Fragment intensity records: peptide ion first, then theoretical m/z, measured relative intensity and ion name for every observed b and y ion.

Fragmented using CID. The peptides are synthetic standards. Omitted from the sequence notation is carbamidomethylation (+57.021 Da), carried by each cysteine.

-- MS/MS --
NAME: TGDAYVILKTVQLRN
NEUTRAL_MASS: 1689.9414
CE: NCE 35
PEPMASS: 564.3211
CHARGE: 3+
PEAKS
766.943 = 100% [y13^2+]
592.380 = 78% [y10^2+]
673.911 = 76% [y11^2+]
709.430 = 57% [y12^2+]
542.846 = 40% [y9^2+]
795.454 = 33% [y14^2+]
730.421 = 25% [y6]
530.305 = 25% [y4]
486.303 = 17% [y8^2+]
508.204 = 13% [b5]
429.761 = 13% [y7^2+]
274.103 = 12% [b3]
607.272 = 11% [b6]
779.951 = 10% [b14^2+]
345.140 = 9% [b4]
629.373 = 8% [y5]
833.440 = 7% [b8]
402.246 = 5% [y3]
720.356 = 4% [b7]
858.516 = 4% [y7]
481.271 = 3% [b9^2+]
531.795 = 3% [b10^2+]
1062.583 = 2% [b10]
581.329 = 2% [b11^2+]
645.359 = 2% [b12^2+]
971.600 = 2% [y8]
289.162 = 2% [y2]
961.535 = 2% [b9]
265.656 = 1% [y4^2+]
365.714 = 1% [y6^2+]
315.190 = 1% [y5^2+]
1161.651 = 1% [b11]
1084.684 = 1% [y9]
159.076 = 1% [b2]
1289.710 = 1% [b12]
1183.752 = 1% [y10]

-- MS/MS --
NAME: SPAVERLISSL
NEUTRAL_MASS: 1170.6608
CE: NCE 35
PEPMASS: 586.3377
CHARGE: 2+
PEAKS
866.509 = 100% [b8]
520.790 = 30% [b10^2+]
306.166 = 26% [y3]
817.478 = 23% [y7]
953.541 = 18% [b9]
753.425 = 13% [b7]
219.134 = 10% [y2]
477.274 = 10% [b9^2+]
256.129 = 9% [b3]
916.546 = 9% [y8]
355.198 = 9% [b4]
433.758 = 8% [b8^2+]
688.435 = 8% [y6]
419.250 = 7% [y4]
987.583 = 6% [y9]
640.341 = 5% [b6]
494.295 = 5% [y9^2+]
1040.573 = 4% [b10]
484.240 = 4% [b5]
532.334 = 4% [y5]
185.092 = 2% [b2]
377.216 = 2% [b7^2+]

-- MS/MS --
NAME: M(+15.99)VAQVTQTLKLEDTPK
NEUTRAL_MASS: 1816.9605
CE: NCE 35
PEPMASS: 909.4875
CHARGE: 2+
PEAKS
1273.700 = 100% [y11]
786.436 = 75% [y14^2+]
1473.762 = 65% [b13]
345.213 = 38% [y3]
1044.594 = 37% [y9]
1372.768 = 33% [y12]
702.367 = 31% [y6]
830.462 = 29% [y7]
943.546 = 18% [y8]
750.917 = 17% [y13^2+]
1172.652 = 17% [y10]
835.970 = 15% [y15^2+]
836.435 = 15% [b15^2+]
1500.827 = 15% [y13]
1574.809 = 15% [b14]
1229.692 = 14% [b11]
1358.735 = 14% [b12]
589.283 = 13% [y5]
545.275 = 12% [b5]
446.207 = 11% [b4]
460.240 = 10% [y4]
1571.864 = 9% [y14]
988.513 = 8% [b9]
875.429 = 7% [b8]
318.148 = 7% [b3]
774.381 = 6% [b7]
787.908 = 6% [b14^2+]
646.323 = 5% [b6]
1116.608 = 4% [b10]
686.888 = 3% [y12^2+]
637.354 = 3% [y11^2+]
737.385 = 1% [b13^2+]
615.350 = 1% [b11^2+]
1670.932 = 1% [y15]
679.871 = 1% [b12^2+]
522.800 = 1% [y9^2+]
1671.862 = 1% [b15]

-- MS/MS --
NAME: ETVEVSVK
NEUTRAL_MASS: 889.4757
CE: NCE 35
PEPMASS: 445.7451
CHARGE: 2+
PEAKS
333.213 = 100% [y3]
432.282 = 36% [y4]
561.324 = 24% [y5]
330.700 = 9% [y6^2+]
660.393 = 6% [y6]
147.113 = 3% [y1]
246.181 = 3% [y2]
231.098 = 1% [b2]
381.224 = 1% [y7^2+]
558.277 = 1% [b5]
330.166 = 1% [b3]
459.209 = 1% [b4]
744.377 = 1% [b7]
761.440 = 1% [y7]
645.309 = 1% [b6]

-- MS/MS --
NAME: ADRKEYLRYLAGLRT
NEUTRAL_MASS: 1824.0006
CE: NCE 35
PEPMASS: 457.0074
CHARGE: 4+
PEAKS
613.356 = 100% [y10^2+]
446.272 = 84% [y4]
585.328 = 56% [y14^3+]
517.288 = 53% [b13^3+]
517.309 = 53% [y5]
436.907 = 41% [b10^3+]
546.986 = 38% [y13^3+]
389.251 = 33% [y3]
531.825 = 31% [y9^2+]
654.857 = 27% [b10^2+]
300.659 = 23% [b5^2+]
471.267 = 19% [b4]
475.283 = 15% [y8^2+]
677.878 = 12% [y11^2+]
382.190 = 11% [b6^2+]
276.167 = 8% [y2]
718.886 = 8% [b12^2+]
399.212 = 7% [b9^3+]
344.858 = 6% [b8^3+]
598.315 = 6% [b9^2+]
259.158 = 5% [y5^2+]
690.375 = 5% [b11^2+]
600.310 = 5% [b5]
343.172 = 4% [b3]
236.137 = 3% [b4^2+]
409.240 = 3% [y10^3+]
223.640 = 3% [y4^2+]
569.321 = 3% [b14^3+]
187.071 = 2% [b2]
479.593 = 2% [b12^3+]
793.457 = 2% [y7]
438.732 = 2% [b7^2+]
292.824 = 2% [b7^3+]
494.952 = 2% [y12^3+]
630.393 = 2% [y6]
195.129 = 1% [y3^2+]
741.925 = 1% [y12^2+]
354.885 = 1% [y9^3+]
397.232 = 1% [y7^2+]
775.428 = 1% [b13^2+]
255.129 = 1% [b6^3+]
763.373 = 1% [b6]
460.586 = 1% [b11^3+]
315.700 = 1% [y6^2+]
172.090 = 1% [b3^2+]
876.457 = 1% [b7]
200.775 = 1% [b5^3+]
317.191 = 1% [y8^3+]
949.558 = 1% [y8]
877.489 = 1% [y14^2+]
853.478 = 1% [b14^2+]

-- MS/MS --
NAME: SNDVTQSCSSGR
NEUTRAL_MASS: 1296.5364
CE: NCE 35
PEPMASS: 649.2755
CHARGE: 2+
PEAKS
882.373 = 100% [y8]
566.235 = 35% [y5]
317.109 = 34% [b3]
781.326 = 29% [y7]
416.178 = 28% [b4]
1096.469 = 22% [y10]
981.442 = 21% [y9]
406.204 = 21% [y4]
319.172 = 17% [y3]
548.738 = 16% [y10^2+]
605.759 = 12% [y11^2+]
517.225 = 11% [b5]
979.379 = 11% [b9]
202.082 = 8% [b2]
232.140 = 6% [y2]
1066.411 = 6% [b10]
491.225 = 6% [y9^2+]
892.346 = 5% [b8]
732.316 = 1% [b7]

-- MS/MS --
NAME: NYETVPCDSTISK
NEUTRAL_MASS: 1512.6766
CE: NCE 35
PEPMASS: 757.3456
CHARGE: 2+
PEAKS
907.419 = 100% [y8]
1107.535 = 9% [y10]
1006.487 = 8% [y9]
607.272 = 7% [b5]
508.204 = 6% [b4]
407.156 = 6% [b3]
1280.546 = 2% [b11]
1236.578 = 2% [y11]
278.114 = 2% [b2]
704.325 = 2% [b6]
650.336 = 1% [y6]
535.309 = 1% [y5]
700.324 = 1% [y12^2+]
810.366 = 1% [y7]
554.271 = 1% [y10^2+]
618.792 = 1% [y11^2+]
1367.578 = 1% [b12]
234.145 = 1% [y2]
448.277 = 1% [y4]
979.383 = 1% [b8]
347.229 = 1% [y3]
1167.462 = 1% [b10]
454.213 = 1% [y8^2+]
1066.415 = 1% [b9]
864.356 = 1% [b7]

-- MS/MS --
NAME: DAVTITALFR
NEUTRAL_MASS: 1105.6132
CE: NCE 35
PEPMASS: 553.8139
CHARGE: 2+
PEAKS
821.488 = 100% [y7]
607.356 = 72% [y5]
322.187 = 35% [y2]
720.440 = 33% [y6]
506.309 = 28% [y4]
286.140 = 27% [b3]
460.782 = 22% [y8^2+]
435.271 = 21% [y3]
500.271 = 21% [b5]
785.440 = 19% [b8]
387.187 = 18% [b4]
601.319 = 14% [b6]
920.556 = 12% [y8]
187.071 = 10% [b2]
672.356 = 9% [b7]
932.509 = 6% [b9]
175.119 = 3% [y1]
411.248 = 2% [y7^2+]
496.300 = 1% [y9^2+]
304.182 = 1% [y5^2+]
991.594 = 1% [y9]

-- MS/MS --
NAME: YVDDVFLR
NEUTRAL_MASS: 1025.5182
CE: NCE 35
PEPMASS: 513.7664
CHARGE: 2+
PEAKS
764.394 = 100% [y6]
263.139 = 25% [b2]
435.271 = 18% [y3]
649.367 = 8% [y5]
592.261 = 7% [b5]
534.340 = 6% [y4]
493.193 = 5% [b4]
378.166 = 5% [b3]
288.203 = 3% [y2]
863.462 = 3% [y7]
175.119 = 2% [y1]
852.414 = 2% [b7]
739.330 = 1% [b6]
325.187 = 1% [y5^2+]
432.235 = 1% [y7^2+]
382.701 = 1% [y6^2+]

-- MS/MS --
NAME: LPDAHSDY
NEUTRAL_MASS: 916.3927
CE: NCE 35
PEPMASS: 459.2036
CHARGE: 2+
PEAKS
402.662 = 100% [y7^2+]
804.316 = 28% [y7]
368.667 = 22% [b7^2+]
707.263 = 19% [y6]
736.326 = 10% [b7]
182.081 = 7% [y1]
534.267 = 6% [b5]
211.144 = 4% [b2]
621.299 = 3% [b6]
297.108 = 3% [y2]
384.140 = 2% [y3]
592.236 = 2% [y5]
521.199 = 1% [y4]
326.171 = 1% [b3]
354.135 = 1% [y6^2+]
397.208 = 1% [b4]
261.103 = 1% [y4^2+]
311.153 = 1% [b6^2+]
267.637 = 1% [b5^2+]

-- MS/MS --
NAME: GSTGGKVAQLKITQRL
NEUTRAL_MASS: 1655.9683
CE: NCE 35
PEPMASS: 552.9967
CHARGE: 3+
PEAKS
517.309 = 100% [y4]
630.393 = 98% [y5]
706.441 = 98% [y13^2+]
756.965 = 48% [y14^2+]
677.930 = 33% [y12^2+]
758.488 = 33% [y6]
585.372 = 32% [y10^2+]
570.840 = 24% [b12^2+]
899.495 = 24% [b10]
416.262 = 22% [y3]
514.298 = 21% [b11^2+]
488.246 = 21% [b6]
763.444 = 20% [b15^2+]
379.748 = 17% [y6^2+]
649.419 = 15% [y11^2+]
786.410 = 15% [b9]
436.290 = 13% [y7^2+]
871.572 = 11% [y7]
621.364 = 11% [b13^2+]
658.352 = 11% [b8]
294.161 = 11% [b7^2+]
500.319 = 10% [y8^2+]
1027.589 = 7% [b11]
587.315 = 6% [b7]
685.394 = 5% [b14^2+]
288.203 = 4% [y2]
315.700 = 3% [y5^2+]
1070.668 = 3% [y9]
800.481 = 2% [y15^2+]
393.709 = 2% [b9^2+]
259.158 = 1% [y4^2+]
303.130 = 1% [b4]
329.680 = 1% [b8^2+]
999.631 = 1% [y8]
246.108 = 1% [b3]
1169.736 = 1% [y10]
360.151 = 1% [b5]